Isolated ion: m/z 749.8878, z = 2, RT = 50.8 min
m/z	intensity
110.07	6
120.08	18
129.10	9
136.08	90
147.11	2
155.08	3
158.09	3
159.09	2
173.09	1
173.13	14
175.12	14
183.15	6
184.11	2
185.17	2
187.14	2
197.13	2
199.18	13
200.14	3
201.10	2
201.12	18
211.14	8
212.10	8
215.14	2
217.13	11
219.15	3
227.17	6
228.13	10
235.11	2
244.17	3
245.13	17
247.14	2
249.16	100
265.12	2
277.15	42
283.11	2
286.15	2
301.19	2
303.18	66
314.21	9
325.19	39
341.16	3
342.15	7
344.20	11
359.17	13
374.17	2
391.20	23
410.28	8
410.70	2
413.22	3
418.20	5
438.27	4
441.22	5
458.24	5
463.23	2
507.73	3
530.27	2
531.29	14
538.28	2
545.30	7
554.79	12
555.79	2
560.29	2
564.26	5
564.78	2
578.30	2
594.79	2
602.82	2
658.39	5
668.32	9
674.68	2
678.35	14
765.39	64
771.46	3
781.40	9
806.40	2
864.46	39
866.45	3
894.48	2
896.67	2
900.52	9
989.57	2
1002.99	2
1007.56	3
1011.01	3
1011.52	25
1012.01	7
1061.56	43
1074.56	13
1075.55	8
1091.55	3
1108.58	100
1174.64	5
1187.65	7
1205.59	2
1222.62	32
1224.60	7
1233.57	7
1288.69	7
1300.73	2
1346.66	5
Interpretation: YINPFVSFIDQR
Certainty: 0.70
Not ruled out: YINPFVSFLDQR (0.25)
I/L variants: identical fragment masses.
Observed mass: 1497.761 Da
Labelled peaks for the first candidate: 175.12 (y1), 303.18 (y2), 418.20 (y3), 531.29 (y4), 678.35 (y5), 765.39 (y6), 864.46 (y7), 1011.52 (y8), 1108.58 (y9), 554.79 (y9 2+), 1222.62 (y10), 277.15 (b2), 391.20 (b3), 158.09 (y1-NH3), 286.15 (y2-NH3), 1091.55 (y9-NH3), 1205.59 (y10-NH3), 374.17 (b3-NH3), 249.16 (a2), 184.11 (int(NP-CO)), 200.14 (int(IN-CO)), 212.10 (int(NP)), 217.13 (int(PF-CO)), 219.15 (int(FV-CO)), 228.13 (int(IN)), 235.11 (int(SF)), 245.13 (int(PF)), 247.14 (int(FV)), 325.19 (int(INP)), 344.20 (int(PFV)), 359.17 (int(NPF)), 458.24 (int(NPFV)), 120.08 (imm F), 136.08 (imm Y)

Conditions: Taxonomy: Homo sapiens. MS/MS fragmentation: HCD.